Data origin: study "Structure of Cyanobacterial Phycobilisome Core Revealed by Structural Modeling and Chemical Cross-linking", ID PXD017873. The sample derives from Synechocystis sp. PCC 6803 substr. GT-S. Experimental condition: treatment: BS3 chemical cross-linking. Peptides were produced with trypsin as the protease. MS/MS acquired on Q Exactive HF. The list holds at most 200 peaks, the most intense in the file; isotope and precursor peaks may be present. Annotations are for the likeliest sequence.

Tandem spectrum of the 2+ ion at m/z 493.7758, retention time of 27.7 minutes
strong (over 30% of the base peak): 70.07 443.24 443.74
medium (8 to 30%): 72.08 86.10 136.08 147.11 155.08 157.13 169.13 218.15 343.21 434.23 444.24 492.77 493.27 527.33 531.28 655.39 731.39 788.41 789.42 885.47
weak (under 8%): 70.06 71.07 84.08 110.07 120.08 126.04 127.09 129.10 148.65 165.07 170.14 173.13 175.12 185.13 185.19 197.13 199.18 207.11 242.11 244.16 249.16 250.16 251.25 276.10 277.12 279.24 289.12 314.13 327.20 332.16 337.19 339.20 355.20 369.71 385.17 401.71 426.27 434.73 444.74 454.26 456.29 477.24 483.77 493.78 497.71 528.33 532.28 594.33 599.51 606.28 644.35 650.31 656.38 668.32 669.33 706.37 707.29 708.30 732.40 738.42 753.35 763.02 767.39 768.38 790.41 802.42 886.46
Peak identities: 175.12 = y1 +R, 343.21 = y3 +PA, 456.29 = y4 +L, 527.33 = y5 +A, 655.39 = y6 +Q, 802.42 = y7 +M[+15.9949], 401.71 = y7++, 185.13 = b2 +AI, 332.16 = b3 +M[+15.9949], 369.71 = y7-CH4SO++, 157.13 = a2, 493.78 = precursor++, 70.07 = immonium P, 86.10 = immonium L/I, 71.07 = immonium P isotope
Possible identities:
1) AIM[+15.9949]QALPAR: high, 99%
Modifications: oxidation on M3 | Formula: C42H75N13O12S | Calculated monoisotopic mass: 985.5379 Da | Precursor mass error: -0.8 ppm | Cleavages seen: 6 of 8 | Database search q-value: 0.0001 | Protein: Polyribonucleotide nucleotidyltransferase (pnp, P72659) | Protein's organism: Synechocystis sp.